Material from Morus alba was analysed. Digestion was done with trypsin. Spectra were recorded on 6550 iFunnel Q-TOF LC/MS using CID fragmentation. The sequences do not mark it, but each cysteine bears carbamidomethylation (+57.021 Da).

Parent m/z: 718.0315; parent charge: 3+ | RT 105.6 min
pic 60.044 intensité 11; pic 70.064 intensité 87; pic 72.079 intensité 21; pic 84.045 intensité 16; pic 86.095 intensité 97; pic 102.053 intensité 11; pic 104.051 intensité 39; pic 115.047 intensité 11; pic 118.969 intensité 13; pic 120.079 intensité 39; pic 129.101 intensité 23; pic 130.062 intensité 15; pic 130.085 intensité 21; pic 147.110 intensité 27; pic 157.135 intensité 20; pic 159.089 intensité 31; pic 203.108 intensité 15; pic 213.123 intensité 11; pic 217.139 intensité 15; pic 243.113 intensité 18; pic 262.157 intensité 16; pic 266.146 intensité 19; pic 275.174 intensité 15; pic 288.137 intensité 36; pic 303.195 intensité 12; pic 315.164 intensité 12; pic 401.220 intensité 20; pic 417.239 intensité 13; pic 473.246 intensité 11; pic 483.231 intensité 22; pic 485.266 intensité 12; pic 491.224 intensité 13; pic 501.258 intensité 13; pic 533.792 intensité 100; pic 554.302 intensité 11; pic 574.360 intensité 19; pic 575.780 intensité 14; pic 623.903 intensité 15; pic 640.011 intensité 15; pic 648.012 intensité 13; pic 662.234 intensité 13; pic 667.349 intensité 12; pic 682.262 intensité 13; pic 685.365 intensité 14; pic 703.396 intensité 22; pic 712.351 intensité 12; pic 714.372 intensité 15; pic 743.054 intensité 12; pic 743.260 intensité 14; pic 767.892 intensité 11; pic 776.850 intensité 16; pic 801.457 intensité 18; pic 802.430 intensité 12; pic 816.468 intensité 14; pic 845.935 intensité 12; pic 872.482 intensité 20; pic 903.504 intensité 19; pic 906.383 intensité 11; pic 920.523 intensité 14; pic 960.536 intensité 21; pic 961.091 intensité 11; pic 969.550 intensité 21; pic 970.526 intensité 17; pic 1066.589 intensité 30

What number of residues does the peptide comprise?
It has 20 residues.

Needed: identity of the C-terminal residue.
Lysine, written K.

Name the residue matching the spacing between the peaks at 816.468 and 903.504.
The interval measures 87.036 and matches serine (S), residue mass 87.032.

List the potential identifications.
GSLGWAIDMNFGSLESLVQK - 0.99

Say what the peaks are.
86.095 immonium L/I
120.079 immonium F
104.051 immonium M
159.089 immonium W
147.110 y1
129.101 y1-H2O
483.231 b5-H2O
703.396 y6
130.085 y1-NH3
72.079 immonium V
960.536 y9
574.360 y5
903.504 y8
84.045 immonium E-H2O
275.174 y2
685.365 b7
816.468 y7
667.349 b7-H2O
712.351 prec-NH3+++
315.164 b4
102.053 immonium E
60.044 immonium S
554.302 y10++